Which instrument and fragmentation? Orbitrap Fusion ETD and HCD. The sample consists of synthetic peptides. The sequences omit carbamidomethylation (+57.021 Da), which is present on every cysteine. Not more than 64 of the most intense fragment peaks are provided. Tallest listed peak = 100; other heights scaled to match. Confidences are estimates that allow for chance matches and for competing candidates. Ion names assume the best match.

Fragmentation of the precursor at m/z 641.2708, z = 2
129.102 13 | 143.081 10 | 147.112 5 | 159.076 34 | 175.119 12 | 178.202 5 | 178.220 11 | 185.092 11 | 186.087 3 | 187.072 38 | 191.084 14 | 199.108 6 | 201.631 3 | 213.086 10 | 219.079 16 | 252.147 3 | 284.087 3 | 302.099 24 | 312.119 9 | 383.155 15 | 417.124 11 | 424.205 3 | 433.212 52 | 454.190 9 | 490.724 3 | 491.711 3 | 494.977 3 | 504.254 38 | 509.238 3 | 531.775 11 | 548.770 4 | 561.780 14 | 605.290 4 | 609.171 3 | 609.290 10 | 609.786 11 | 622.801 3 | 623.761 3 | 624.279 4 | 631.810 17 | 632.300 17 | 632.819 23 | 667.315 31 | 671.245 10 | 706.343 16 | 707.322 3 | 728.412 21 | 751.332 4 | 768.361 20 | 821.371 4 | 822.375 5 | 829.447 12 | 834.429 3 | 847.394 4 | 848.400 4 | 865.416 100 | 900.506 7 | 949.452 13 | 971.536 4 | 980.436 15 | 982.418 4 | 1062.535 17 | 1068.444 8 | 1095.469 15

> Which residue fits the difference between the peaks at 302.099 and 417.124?
For a gap of 115.025, the match is aspartate (D), with residue mass 115.027.

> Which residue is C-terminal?
That is arginine (R).

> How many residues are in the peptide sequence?
Residues: 12.

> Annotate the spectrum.
865.42,y8
433.21,y8²⁺
187.07,b2
504.25,y5
159.08,a2
667.32,y6
302.10,b3
768.36,y7
1095.47,y10
980.44,y9
175.12,y1
417.12,b4
185.09,internal DP-CO
213.09,internal DP
199.11,internal PT
751.33,y7-NH3
848.40,y8-NH3
847.39,y8-H2O
490.72,y9²⁺
284.09,b3-H2O
424.21,y8-H2O²⁺

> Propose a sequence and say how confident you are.
DADDPTYGNSAR
Certainty: very strong, 99%
Next best: none